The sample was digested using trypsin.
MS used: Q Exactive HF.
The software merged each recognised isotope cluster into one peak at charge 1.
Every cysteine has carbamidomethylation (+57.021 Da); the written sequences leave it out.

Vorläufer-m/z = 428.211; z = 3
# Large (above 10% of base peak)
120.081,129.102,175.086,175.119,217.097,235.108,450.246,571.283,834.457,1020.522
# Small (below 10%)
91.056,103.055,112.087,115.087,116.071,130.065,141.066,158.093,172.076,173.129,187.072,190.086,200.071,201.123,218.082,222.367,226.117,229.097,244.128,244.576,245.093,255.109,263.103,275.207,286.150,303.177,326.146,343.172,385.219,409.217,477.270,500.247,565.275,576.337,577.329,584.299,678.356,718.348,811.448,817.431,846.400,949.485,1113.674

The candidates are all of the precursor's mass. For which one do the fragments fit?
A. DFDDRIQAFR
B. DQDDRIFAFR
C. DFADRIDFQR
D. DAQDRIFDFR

It is C, DFADRIDFQR. Totals of matched b and y ions: 4 for A, 2 for B, 11 for C and 4 for D.

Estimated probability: 99%
Matched peaks: 175.12 = y1, 303.18 = y2, 450.25 = y3, 565.28 = y4, 678.36 = y5, 834.46 = y6, 949.49 = y7, 1020.52 = y8, 584.30 = y9 2+, 263.10 = b2, 718.35 = b6, 158.09 = y1-NH3, 286.15 = y2-NH3, 817.43 = y6-NH3, 409.22 = y6-NH3 2+, 245.09 = b2-H2O, 235.11 = a2, 187.07 = internal-AD, 343.17 = internal-ADR, 385.22 = internal-DRI, 500.25 = internal-DRID, 112.09 = immonium R-NH3, 120.08 = immonium F